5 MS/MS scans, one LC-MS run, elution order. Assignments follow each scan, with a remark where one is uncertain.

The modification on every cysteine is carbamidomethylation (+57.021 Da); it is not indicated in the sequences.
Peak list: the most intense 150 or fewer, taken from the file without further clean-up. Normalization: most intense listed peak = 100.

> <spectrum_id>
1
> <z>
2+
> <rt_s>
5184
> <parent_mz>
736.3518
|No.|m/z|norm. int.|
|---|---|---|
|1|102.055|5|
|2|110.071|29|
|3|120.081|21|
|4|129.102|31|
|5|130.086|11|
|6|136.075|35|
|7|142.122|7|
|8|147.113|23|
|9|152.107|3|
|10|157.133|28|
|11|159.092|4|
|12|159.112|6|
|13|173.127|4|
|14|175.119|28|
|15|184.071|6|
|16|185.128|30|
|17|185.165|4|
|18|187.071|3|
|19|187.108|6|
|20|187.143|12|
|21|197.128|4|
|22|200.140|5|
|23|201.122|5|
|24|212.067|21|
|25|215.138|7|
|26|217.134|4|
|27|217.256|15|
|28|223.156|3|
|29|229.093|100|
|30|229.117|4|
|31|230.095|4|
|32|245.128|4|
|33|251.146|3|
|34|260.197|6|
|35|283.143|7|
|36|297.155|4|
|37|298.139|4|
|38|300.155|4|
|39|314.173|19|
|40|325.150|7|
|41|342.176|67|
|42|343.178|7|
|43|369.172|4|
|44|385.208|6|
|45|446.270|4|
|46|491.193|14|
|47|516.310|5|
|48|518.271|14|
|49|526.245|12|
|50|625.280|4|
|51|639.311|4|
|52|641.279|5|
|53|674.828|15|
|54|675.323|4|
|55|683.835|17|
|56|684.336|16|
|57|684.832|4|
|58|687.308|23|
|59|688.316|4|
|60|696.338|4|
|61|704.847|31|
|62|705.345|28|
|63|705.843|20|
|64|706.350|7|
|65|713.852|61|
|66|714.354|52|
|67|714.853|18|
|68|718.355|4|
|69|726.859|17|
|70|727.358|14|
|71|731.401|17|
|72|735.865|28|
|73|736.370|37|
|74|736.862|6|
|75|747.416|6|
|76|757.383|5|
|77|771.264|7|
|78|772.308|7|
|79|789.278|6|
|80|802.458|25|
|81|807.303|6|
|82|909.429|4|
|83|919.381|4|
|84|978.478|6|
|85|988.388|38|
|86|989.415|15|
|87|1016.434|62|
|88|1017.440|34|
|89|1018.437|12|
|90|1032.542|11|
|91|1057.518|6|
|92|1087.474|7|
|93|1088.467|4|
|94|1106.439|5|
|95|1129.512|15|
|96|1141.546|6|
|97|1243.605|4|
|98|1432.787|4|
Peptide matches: {"NNIIPFMDSYEK as its M+1 isotope": "90%"}
Mods: none | Formula: C66H99N15O21S | Theoretical neutral mass: 1469.6861 Da | Bond coverage: 8 of 11 | Residues the ladder does not order: S9-E11
Labelled peaks:
b2	229.093
b3	342.176
y8	1016.434
imm Y	136.075
y8 M+1	1017.440
y1-H2O	129.102
y1	147.113
b2-NH3	212.067
imm F	120.081
y9	1129.512
int. PFMD	491.193
y4	526.245
y8 M+2	1018.437
y1-NH3	130.086
y6	772.308
b3-NH3	325.150
b3 M+1	343.178
imm E	102.055
y5	641.279
y7	919.381
b2 M+1	230.095

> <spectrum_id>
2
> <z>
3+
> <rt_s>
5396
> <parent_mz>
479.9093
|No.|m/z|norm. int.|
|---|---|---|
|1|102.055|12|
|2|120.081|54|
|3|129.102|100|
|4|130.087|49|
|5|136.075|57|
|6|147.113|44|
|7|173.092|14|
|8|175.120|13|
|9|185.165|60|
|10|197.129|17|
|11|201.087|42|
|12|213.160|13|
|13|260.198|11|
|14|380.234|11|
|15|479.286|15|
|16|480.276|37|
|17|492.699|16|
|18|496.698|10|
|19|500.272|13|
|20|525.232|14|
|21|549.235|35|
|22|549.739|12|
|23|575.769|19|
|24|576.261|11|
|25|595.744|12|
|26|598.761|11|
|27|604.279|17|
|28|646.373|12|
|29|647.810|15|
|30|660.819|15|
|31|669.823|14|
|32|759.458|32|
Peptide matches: {"TTDGFVLAEEDLK": "60%", "FDGTEDAVETIIK": "10%"}
The evidence is split between these peptides.
Labelled peaks (first sequence):
y1-H2O	129.102
imm F	120.081
y1-NH3	130.087
y1	147.113
imm E	102.055
y2	260.198

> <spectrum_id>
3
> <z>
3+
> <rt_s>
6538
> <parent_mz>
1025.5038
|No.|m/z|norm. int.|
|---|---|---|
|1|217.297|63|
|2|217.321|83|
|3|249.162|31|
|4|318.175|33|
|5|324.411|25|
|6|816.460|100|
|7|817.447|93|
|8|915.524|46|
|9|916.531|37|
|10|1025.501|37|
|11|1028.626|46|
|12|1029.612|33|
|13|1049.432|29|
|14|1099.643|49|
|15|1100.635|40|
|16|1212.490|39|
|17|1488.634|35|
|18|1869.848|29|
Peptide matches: {"GLRLMKDVWWDFDSQPHM[+15.9949]LVAGGTGGGK": "30%", "GLRLM[+15.9949]KDVWWDFDSQPHMLVAGGTGGGK": "30%"}
The site of the modification is ambiguous.
Labelled peaks (first sequence):
y10	816.460
p(3+)	1025.501
y4	318.175

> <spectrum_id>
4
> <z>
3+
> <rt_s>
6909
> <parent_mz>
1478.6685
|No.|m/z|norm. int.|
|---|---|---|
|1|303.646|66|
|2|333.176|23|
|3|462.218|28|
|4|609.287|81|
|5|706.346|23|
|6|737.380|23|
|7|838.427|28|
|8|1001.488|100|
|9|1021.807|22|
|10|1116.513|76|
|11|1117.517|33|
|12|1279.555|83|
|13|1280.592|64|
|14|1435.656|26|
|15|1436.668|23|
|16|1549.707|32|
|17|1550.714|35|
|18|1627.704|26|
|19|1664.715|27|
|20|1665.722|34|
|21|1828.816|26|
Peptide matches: no confident match

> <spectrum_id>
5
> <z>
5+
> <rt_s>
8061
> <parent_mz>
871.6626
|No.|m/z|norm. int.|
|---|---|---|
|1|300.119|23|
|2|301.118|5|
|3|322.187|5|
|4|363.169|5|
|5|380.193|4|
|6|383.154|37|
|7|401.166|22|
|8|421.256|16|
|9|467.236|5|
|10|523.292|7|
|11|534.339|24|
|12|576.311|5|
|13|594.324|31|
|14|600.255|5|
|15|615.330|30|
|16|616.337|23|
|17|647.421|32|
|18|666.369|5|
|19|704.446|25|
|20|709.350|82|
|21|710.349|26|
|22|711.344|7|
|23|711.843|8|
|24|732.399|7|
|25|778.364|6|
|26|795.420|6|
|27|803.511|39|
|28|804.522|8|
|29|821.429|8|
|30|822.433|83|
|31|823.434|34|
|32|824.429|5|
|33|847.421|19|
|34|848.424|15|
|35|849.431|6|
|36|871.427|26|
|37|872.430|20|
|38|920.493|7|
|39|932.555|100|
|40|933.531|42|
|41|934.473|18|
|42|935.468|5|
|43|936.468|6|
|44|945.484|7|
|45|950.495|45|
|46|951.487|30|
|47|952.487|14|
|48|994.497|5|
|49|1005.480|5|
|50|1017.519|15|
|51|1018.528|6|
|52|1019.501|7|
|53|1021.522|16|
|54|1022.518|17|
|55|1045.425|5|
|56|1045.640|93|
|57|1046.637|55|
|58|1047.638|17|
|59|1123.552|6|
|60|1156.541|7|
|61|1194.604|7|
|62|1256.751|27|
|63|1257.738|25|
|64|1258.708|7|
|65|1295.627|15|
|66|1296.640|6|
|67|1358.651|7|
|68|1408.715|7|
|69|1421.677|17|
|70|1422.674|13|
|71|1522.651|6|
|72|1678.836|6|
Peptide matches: unassigned

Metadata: Taxonomy: Streptococcus mutans serotype C. Bligh and Dyer protein extraction, trypsin/Lys-C digestion, nanoLC on C18 with a 260 min gradient, Q Exactive HF Orbitrap, label-free, data-dependent acquisition. Recorded for this sample: material: cytoplasmic membrane; medium: Terleckyj defined medium; genotype: srtA deletion. Protease used: trypsin. Tandem mass spectra were obtained on Q Exactive HF.